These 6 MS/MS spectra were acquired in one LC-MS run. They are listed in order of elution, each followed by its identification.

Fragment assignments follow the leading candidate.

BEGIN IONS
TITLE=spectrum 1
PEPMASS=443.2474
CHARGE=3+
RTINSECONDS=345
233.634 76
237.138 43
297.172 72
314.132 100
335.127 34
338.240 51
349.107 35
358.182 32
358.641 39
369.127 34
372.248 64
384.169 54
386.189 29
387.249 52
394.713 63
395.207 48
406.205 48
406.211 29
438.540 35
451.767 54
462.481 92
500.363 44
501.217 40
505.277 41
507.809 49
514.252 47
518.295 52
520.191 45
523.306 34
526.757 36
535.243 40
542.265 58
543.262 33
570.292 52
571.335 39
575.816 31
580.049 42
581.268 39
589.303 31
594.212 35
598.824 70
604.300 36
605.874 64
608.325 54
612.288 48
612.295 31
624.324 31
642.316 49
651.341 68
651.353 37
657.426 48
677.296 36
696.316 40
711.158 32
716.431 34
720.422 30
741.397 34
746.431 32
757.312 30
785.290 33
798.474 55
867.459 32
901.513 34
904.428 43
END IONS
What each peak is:
314.13	b3+
507.81	y9++
500.36	y4+
696.32	b7-NH3+
901.51	y8+
716.43	y6+
612.30	b6+
Potential peptides:
#1 PTDINATDPKKK	fairly confident, 90%
Calculated mass: 1326.7143 Da
Precursor mass error: +4.5 ppm
Protein: All-trans-retinol dehydrogenase [NAD(+)] ADH4 (Adh4, Q9QYY9)

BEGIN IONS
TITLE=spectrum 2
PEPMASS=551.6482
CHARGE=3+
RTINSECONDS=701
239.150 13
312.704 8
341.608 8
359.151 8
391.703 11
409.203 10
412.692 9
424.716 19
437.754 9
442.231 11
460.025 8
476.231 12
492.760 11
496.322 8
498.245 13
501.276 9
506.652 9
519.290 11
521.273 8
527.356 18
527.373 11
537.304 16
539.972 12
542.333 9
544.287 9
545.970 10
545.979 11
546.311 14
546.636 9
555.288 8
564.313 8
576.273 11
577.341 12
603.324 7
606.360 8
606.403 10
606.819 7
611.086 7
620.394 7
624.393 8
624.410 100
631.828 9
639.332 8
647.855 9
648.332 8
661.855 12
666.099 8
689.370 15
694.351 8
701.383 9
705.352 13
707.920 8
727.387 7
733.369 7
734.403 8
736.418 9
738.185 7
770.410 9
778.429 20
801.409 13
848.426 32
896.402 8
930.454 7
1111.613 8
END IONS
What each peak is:
624.41	y6+
527.36	y5+
661.86	b12++
442.23	b8-H2O++
391.70	b7-H2O++
545.97	parent-NH3+++
542.33	b5+
1111.61	y10+
312.70	y6++
555.29	b10-NH3++
Potential peptides:
#1 VADKKEETQPPVALK	fairly confident, 90%
Calculated mass: 1651.9145 Da
Precursor mass error: +5.0 ppm
Protein: SERPINE1 mRNA-binding protein 1 (Serbp1, Q9CY58)

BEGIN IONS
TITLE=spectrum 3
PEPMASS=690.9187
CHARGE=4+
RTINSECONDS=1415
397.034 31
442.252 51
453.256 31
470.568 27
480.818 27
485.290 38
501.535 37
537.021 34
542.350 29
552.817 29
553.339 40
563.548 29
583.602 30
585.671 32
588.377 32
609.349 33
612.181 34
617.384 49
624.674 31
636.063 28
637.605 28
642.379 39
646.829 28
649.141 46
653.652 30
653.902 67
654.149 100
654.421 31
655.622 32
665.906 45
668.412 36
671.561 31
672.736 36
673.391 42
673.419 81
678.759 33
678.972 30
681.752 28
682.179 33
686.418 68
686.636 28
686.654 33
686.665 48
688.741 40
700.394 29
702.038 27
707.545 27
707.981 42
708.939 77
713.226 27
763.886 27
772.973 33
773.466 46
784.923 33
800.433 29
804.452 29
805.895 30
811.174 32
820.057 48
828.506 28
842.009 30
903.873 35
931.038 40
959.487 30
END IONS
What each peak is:
673.42	y12++
708.94	y13++
686.42	parent-H2O++++
686.67	parent-H2O++++ isotope
553.34	y15+++
686.65	parent-NH3++++
772.97	y14++
588.38	y10++
828.51	b22+++
Potential peptides:
#1 ILKRNLYSDLQALGSKVKAQKKKM	fairly confident, 90%
Calculated mass: 2759.6208 Da
Precursor mass error: +9.0 ppm
Protein: All-trans-retinol 13,14-reductase (Retsat, Q64FW2)

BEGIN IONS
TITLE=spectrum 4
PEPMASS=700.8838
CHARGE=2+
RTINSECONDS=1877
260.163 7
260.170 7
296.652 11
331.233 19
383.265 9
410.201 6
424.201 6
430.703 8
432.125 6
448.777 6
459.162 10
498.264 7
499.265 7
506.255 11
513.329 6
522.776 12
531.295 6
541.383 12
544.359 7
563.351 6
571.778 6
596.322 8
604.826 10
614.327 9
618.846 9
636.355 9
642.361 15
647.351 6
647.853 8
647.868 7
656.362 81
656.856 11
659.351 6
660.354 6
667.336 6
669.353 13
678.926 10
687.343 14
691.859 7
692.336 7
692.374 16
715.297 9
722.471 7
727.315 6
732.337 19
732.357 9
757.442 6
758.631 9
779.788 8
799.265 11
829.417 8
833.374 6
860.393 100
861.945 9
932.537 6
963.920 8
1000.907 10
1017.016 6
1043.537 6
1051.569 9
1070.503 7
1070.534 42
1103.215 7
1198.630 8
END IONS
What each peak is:
860.39	b7+
656.36	b11++
1070.53	b9+
732.34	b6+
331.23	y3+
692.37	parent-NH3++
459.16	b4-H2O+
430.70	b7++
1198.63	b10+
647.85	b11-NH3++
647.35	b11-H2O++
Potential peptides:
#1 [Acetyl]-MDTSRVQPIKLA	fairly confident, 90%
Calculated mass: 1399.7493 Da
Precursor mass error: +2.6 ppm
Protein: Small ribosomal subunit protein eS28 (Rps28, P62858)

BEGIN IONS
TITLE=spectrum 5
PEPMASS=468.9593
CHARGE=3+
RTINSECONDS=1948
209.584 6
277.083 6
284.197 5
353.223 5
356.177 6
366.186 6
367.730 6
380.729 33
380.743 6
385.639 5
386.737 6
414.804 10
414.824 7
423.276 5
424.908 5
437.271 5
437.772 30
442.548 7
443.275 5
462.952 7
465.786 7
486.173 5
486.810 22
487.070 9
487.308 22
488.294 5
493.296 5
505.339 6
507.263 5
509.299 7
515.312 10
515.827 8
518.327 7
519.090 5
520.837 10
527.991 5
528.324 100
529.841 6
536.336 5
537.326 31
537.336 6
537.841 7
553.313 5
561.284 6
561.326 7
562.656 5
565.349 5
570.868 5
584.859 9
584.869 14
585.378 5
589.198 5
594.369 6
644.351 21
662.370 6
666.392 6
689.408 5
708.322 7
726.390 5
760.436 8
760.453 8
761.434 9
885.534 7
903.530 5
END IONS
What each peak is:
528.32	b11-H2O++
380.73	b8++
537.33	b11++
487.31	b10++ isotope
486.81	b10++
584.86	b12-H2O++
760.45	b8+
462.95	parent-H2O+++
561.33	y11++
488.29	y10-H2O++
284.20	b3+
437.27	b9++
Potential peptides:
#1 GLLKPGGHLVTLVT	fairly confident, 90%
Calculated mass: 1403.8500 Da
Precursor mass error: +4.3 ppm
Protein: Indolethylamine N-methyltransferase (Inmt, P40936)

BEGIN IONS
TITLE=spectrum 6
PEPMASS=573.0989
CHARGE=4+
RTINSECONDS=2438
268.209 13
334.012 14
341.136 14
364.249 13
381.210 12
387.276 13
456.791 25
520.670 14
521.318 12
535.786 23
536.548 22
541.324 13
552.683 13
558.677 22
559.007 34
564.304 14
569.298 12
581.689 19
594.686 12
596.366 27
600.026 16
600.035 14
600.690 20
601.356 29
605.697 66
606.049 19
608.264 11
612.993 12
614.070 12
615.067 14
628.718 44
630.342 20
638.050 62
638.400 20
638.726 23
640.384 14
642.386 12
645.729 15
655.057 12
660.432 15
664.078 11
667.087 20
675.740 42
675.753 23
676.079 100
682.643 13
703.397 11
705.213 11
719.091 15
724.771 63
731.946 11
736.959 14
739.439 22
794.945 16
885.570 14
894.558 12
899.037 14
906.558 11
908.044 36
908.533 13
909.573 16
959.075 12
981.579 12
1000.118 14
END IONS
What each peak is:
676.08	b18+++ isotope
605.70	b16+++
724.77	b19+++
638.05	b17+++
675.74	b18+++
908.04	b16++
739.44	y13++
794.95	b14++
899.04	b16-H2O++
642.39	b5+
Potential peptides:
#1 MLRQILGQAKKHPSLIPLFV	fairly confident, 90%
Calculated mass: 2288.3555 Da
Precursor mass error: +4.8 ppm
Protein: Cytochrome c oxidase subunit NDUFA4 (Ndufa4, Q62425)

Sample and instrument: The sample derives from Mus musculus. Endogenous peptide extraction from mouse plasma (6 µL equivalent) and organs (400 µg equivalent); timsTOF HT LC-MS with DDA and DIA acquisition; some liver DDA runs compare precursor charge ranges 1-5 and 2-5. The sample: material: liver; extract: endogenous peptide extract. The peptides under study were measured in the absence of a protease digestion step. Mass spectrometer: timsTOF HT.